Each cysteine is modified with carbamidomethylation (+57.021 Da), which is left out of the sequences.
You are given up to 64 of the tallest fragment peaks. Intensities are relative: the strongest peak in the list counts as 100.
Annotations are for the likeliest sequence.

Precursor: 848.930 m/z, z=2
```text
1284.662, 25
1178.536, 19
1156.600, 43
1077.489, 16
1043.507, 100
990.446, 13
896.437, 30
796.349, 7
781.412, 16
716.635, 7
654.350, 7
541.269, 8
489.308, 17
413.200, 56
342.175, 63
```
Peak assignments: 1043.51 = y9, 1156.60 = y10 +I, 1284.66 = y11 +Q, 413.20 = b3 +M(+15.99)HK, 654.35 = b5 +QI
Call: M(+15.99)HKQIM(+15.99)SLVDTFSK, possible
Measured neutral mass: 1695.845 Da

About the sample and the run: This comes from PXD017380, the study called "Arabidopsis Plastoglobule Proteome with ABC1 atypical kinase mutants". Species sampled: Arabidopsis thaliana. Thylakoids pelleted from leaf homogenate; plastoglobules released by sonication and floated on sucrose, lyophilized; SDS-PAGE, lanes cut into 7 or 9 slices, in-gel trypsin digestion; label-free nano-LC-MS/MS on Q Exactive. Sample conditions: strain: Col-0; time: 2.5 weeks growth; medium: soil, 16 hour photoperiod. Cleaved with trypsin. MS/MS acquired on Q Exactive.